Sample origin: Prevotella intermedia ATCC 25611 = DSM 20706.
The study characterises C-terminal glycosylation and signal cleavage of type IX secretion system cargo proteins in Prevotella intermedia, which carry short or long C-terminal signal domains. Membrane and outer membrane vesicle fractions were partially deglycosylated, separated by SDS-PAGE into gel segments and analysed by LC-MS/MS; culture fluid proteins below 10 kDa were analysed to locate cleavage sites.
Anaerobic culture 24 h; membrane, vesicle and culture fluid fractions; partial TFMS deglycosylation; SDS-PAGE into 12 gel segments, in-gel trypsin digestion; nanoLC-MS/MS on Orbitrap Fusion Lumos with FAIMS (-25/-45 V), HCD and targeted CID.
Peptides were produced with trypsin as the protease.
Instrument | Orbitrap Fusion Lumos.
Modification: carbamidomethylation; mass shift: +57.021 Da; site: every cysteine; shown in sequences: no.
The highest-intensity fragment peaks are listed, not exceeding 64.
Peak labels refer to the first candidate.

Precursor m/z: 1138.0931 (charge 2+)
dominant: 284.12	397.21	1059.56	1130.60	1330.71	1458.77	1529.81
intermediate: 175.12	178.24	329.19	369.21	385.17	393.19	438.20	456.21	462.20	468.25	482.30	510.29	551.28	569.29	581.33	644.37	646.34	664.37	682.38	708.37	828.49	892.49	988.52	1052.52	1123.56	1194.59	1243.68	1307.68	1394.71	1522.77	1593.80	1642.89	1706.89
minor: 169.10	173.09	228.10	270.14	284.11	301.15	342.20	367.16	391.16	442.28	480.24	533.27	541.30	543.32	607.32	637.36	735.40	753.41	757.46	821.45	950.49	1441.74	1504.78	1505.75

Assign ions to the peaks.
y(1) 175.12, y(3) 393.19, y(5) 607.32, y(6) 708.37, y(7) 821.45, y(8) 892.49, y(9) 1052.52, y(10) 1123.56, y(11) 1194.59, y(12) 1307.68, y(13) 1394.71, y(14) 1522.77, y(15) 1593.80, y(16) 1706.89, b(2) 173.09, b(3) 270.14, b(5) 456.21, b(6) 569.29, b(7) 682.38, b(8) 753.41, y(3)-CH4SO 329.19, y(4)-CH4SO 442.28, y(5)-CH4SO 543.32, y(6)-CH4SO 644.37, y(7)-CH4SO 757.46, y(8)-CH4SO 828.49, y(9)-CH4SO 988.52, y(10)-CH4SO 1059.56, y(11)-CH4SO 1130.60, y(12)-CH4SO 1243.68, y(13)-CH4SO 1330.71, y(14)-CH4SO 1458.77, y(14)-NH3 1505.75, y(15)-CH4SO 1529.81, y(16)-CH4SO 1642.89, b(5)-H2O 438.20, b(6)-H2O 551.28, b(7)-H2O 664.37, b(8)-H2O 735.40, b(10)-H2O 950.49, a(6) 541.30, int(PAD) 284.12, int(DIL) 342.20, int(TPAD) 385.17, int(PADI) 397.21, int(PADIL) 510.29, int(PADILA) 581.33

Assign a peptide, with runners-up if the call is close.
ATPADILAQSLAACALTTIAM[Oxidation]R, 98%